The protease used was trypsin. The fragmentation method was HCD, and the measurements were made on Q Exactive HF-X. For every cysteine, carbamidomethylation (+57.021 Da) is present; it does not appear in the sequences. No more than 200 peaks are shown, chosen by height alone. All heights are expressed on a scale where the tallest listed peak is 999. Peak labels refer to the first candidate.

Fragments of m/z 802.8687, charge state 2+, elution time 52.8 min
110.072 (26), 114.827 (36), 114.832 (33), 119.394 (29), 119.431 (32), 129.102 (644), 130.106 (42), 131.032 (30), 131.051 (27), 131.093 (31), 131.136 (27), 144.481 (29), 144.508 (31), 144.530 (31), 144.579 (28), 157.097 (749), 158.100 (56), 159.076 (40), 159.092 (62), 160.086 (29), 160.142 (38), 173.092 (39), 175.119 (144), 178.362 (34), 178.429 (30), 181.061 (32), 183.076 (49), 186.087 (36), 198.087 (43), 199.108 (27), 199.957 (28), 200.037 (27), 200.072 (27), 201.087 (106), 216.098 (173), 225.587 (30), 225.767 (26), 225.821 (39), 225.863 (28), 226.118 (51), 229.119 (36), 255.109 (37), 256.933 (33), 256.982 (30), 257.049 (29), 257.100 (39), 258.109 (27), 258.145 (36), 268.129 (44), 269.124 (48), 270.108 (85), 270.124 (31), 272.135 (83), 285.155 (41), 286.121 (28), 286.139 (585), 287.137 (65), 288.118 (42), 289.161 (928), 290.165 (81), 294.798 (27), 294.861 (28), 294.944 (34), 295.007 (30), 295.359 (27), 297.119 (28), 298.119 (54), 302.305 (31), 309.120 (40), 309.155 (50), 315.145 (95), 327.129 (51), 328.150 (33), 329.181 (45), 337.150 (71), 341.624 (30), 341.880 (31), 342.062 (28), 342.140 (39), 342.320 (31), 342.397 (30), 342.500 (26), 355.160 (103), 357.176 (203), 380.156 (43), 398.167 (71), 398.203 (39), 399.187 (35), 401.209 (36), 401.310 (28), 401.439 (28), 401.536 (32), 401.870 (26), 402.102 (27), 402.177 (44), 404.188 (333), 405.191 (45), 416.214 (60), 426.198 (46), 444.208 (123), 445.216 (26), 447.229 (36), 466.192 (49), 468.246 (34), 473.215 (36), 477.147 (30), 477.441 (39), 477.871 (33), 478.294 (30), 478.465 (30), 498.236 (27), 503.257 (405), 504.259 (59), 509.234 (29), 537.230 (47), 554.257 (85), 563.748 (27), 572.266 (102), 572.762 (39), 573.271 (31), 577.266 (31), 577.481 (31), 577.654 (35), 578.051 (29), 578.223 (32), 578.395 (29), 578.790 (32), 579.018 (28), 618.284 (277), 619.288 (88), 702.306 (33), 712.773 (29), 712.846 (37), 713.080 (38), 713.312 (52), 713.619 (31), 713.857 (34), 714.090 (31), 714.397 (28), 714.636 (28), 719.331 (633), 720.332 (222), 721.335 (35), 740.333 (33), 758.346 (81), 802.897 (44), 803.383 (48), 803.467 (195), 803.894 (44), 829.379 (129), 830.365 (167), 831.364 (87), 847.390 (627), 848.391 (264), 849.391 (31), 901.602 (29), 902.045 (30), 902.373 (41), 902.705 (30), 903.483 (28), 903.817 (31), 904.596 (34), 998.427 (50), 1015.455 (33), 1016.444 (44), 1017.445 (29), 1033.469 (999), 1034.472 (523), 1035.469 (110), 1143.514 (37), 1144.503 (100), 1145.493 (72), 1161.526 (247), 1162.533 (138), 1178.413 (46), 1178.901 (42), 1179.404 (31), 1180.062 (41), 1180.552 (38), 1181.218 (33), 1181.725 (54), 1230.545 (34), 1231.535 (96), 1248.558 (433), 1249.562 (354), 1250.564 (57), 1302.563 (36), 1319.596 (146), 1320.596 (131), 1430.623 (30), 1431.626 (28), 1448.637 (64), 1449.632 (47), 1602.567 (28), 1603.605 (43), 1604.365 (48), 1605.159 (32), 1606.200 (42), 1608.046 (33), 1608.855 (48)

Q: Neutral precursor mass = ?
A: In daltons, 1603.723, from (m/z − 1.00728) × 2.

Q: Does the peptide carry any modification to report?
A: The answer is no.

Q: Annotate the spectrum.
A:
* 175.119 = y1 +R
* 289.161 = y2 +N
* 404.188 = y3 +D
* 503.257 = y4 +V
* 618.284 = y5 +D
* 719.331 = y6 +T
* 847.390 = y7 +Q
* 1033.469 = y8 +W
* 1161.526 = y9 +Q
* 1248.558 = y10 +S
* 1319.596 = y11 +A
* 1448.637 = y12 +E
* 157.097 = b2 +GV
* 286.139 = b3 +E
* 357.176 = b4 +A
* 444.208 = b5 +S
* 572.266 = b6 +Q
* 758.346 = b7 +W
* 1430.623 = b13
* 272.135 = y2-NH3
* 702.306 = y6-NH3
* 829.379 = y7-H2O
* 830.365 = y7-NH3
* 1015.455 = y8-H2O
* 1016.444 = y8-NH3
* 1143.514 = y9-H2O
* 1144.503 = y9-NH3
* 1230.545 = y10-H2O
* 1231.535 = y10-NH3
* 1302.563 = y11-NH3
* 268.129 = b3-H2O
* 426.198 = b5-H2O
* 554.257 = b6-H2O
* 740.333 = b7-H2O
* 129.102 = a2
* 258.145 = a3
* 329.181 = a4
* 416.214 = a5
* 159.076 = int. AS
* 173.092 = int. EA-CO
* 183.076 = int. EA-H2O
* 198.087 = int. SQ-H2O
* 201.087 = int. EA
* 216.098 = int. SQ
* 229.119 = int. VE
* 269.124 = int. ASQ-H2O
* 270.108 = int. EAS-H2O
* 287.137 = int. ASQ
* 288.118 = int. EAS
* 315.145 = int. QW
* 402.177 = int. SQW
* 473.215 = int. ASQW
* 159.092 = imm W
* 130.106 = a2 M+1
* 158.100 = b2 M+1
* 290.165 = y2 M+1
* 405.191 = y3 M+1
* 504.259 = y4 M+1
* 573.271 = b6 M+1
* 619.288 = y5 M+1
* 720.332 = y6 M+1
* 721.335 = y6 M+2
* 831.364 = y7-NH3 M+1
* 848.391 = y7 M+1
* 849.391 = y7 M+2
* 1017.445 = y8-NH3 M+1
* 1034.472 = y8 M+1
* 1035.469 = y8 M+2
* 1162.533 = y9 M+1
* 1249.562 = y10 M+1
* 1250.564 = y10 M+2
* 1320.596 = y11 M+1
* 1431.626 = b13 M+1
* 1449.632 = y12 M+1

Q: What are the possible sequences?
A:
1. GVEASQWQTDVDNR, probability 99%